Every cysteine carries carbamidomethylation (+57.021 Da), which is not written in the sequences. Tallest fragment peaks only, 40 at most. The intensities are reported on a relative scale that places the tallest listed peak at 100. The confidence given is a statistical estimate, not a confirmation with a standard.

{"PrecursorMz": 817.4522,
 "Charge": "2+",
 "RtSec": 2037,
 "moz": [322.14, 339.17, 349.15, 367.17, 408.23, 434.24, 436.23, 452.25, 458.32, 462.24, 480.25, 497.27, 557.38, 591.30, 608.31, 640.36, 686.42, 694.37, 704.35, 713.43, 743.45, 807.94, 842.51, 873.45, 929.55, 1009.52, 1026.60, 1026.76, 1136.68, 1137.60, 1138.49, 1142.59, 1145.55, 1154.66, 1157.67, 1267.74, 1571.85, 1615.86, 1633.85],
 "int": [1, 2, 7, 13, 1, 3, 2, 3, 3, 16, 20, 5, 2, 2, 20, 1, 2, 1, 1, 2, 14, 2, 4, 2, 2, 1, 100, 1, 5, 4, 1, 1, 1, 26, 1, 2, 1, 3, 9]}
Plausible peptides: {"(pyro)-QPGTLQPSVGEVAIVR": "confident, 99%"}
Modified residues: cyclisation to pyroglutamate on the N-terminus
Elemental formula: C72H120N20O23
Calculated monoisotopic mass: 1632.8835 Da
Precursor error: +3.9 ppm
Matched intensity: 84%
Cleavages seen: 9 of 15
Observed mass: 1632.890 Da
Peak identities: a4 = 339.17, b4-H2O = 349.15, b4 = 367.17, a5 = 452.25, y4 = 458.32, b5-H2O = 462.24, b5 = 480.25, int PGTLQ = 497.27, y5 = 557.38, b6 = 608.31, y6 = 686.42, y7 = 743.45, y8 = 842.51, b9-H2O = 873.45, y9 = 929.55, y10 = 1026.60, y11 = 1154.66, y12 = 1267.74

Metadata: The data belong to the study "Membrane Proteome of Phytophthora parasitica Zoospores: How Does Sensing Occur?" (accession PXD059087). Derived from Phytophthora nicotianae. Flagella and cell bodies separated, membrane proteins enriched (Mem-PER kit), SDS-PAGE gel bands trypsin-digested, C18 desalted; nanoElute C18 Aurora column, timsTOF Pro, positive DDA-PASEF, PEAKS label-free quantification. Sample details: material: zoospore flagella membrane fraction; time: zoospore stage; medium: V8 liquid medium, then 2% water agar for 7 days, zoospores released in water; extract: membrane-enriched (Mem-PER), SDS-PAGE gel band in-gel tryptic digest. The peptides come from proteins digested with trypsin. Instrument: timsTOF Pro.